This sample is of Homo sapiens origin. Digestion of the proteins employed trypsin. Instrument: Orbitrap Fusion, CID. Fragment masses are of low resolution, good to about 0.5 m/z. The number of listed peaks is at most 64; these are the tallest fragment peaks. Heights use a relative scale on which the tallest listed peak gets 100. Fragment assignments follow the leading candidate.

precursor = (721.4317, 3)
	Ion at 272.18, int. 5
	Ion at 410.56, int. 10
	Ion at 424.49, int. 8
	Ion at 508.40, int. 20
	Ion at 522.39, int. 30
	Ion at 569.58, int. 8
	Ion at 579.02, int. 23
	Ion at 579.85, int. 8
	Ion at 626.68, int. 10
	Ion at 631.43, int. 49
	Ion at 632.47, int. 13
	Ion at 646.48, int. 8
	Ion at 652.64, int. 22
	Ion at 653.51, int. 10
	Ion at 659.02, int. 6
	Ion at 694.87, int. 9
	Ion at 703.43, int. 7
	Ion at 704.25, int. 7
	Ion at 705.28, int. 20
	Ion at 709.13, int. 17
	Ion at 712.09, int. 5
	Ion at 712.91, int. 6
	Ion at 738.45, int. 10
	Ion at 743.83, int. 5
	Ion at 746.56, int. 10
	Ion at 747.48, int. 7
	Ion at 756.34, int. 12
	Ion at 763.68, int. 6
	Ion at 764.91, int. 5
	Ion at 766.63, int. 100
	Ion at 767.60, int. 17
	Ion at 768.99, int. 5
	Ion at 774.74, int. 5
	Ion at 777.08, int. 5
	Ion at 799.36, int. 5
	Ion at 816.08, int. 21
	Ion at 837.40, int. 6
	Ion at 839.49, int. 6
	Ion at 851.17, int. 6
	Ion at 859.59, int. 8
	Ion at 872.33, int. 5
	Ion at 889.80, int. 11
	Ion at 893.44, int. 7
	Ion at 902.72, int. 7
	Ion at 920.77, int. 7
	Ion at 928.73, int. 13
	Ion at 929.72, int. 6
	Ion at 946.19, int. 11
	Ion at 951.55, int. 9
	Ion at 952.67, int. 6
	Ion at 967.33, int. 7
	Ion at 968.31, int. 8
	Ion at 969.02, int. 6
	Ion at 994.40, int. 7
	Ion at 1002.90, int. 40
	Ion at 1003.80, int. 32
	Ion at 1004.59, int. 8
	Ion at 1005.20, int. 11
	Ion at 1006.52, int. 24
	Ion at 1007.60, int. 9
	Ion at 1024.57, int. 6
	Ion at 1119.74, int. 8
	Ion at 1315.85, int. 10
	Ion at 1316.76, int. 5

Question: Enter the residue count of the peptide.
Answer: Number of residues: 14.

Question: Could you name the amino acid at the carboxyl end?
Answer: Arginine, i.e. R.

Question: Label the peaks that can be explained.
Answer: 272.18 is y2 | 631.43 is y5 | 746.56 is y6 | 859.59 is y7 | 1006.52 is y8 | 1119.74 is y9 | 1315.85 is y11 | 837.40 is y12^2 | 902.72 is y13^2 | 424.49 is b3^2 | 522.39 is b5^2 | 579.02 is b6^2 | 652.64 is b7^2 | 709.13 is b8^2 | 766.63 is b9^2 | 816.08 is b10^2 | 889.80 is b11^2 | 946.19 is b12^2 | 632.47 is y5 isotope | 1007.60 is y8 isotope | 1316.76 is y11 isotope

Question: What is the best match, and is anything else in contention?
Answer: {"(tmt)-EMK(tmt)PVIFLDVFLPR": "very strong, 99%"}

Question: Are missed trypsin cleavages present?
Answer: Count: 0.

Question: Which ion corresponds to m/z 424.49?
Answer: The signal at m/z 424.49 is annotated b3^2: the first 3 residues (EMK), charge 2+.

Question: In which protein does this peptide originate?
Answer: DNA-dependent protein kinase catalytic subunit (PRKDC, P78527), residues 900 to 913.

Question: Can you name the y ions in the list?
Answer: y2, y5, y6, y7, y8, y9, y11, y12 and y13.